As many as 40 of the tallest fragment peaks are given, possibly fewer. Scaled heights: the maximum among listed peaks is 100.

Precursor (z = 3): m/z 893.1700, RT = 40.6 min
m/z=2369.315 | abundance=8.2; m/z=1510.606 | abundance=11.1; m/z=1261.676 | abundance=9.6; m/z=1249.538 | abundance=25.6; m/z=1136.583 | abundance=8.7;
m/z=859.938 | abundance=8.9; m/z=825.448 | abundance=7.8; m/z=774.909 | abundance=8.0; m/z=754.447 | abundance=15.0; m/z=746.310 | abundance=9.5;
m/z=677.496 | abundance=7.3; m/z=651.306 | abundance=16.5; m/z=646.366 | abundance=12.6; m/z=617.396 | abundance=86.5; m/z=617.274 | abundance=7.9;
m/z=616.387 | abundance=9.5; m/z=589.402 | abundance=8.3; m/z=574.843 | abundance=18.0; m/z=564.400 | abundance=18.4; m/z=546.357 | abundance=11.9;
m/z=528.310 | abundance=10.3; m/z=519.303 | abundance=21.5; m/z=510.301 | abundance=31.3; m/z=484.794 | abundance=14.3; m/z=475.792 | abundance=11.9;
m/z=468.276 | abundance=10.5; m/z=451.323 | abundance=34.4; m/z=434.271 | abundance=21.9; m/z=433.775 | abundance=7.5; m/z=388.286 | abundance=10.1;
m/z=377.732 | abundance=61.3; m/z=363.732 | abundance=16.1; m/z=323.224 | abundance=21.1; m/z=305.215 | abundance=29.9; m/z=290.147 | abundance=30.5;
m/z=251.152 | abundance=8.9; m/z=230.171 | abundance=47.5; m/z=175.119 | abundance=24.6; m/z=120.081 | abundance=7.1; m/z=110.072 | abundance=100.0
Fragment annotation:
mz,ion
120.081,imm(F)
305.215,intact tag
451.323,y1
468.276,b1
564.400,y2
646.366,b5 2+
677.496,y3
774.909,b7 2+
825.448,b8 2+
859.938,b9-H2O 2+
Assignment: [TMTpro]-YFEK[TMTpro]DQETSYTIIK[TMTpro] - 90%
Modified residues: a TMTpro tag on the N-terminus, a TMTpro tag on K4 and a TMTpro tag on K14
Elemental formula: C105[13C]21H196N20[15N]6O36
Theoretical neutral mass: 2676.4832 Da
Bonds covered: 7 of 13
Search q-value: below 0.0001
Residues whose order the peaks leave open: F2-D5, Q6-E7, S9-T11

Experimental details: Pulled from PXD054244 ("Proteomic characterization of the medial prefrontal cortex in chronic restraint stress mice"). The sample was taken from Mus musculus. Conditions of this sample: material: medial prefrontal cortex. The sample was digested using trypsin. The mass spectrometer used for acquisition was Orbitrap Fusion Lumos.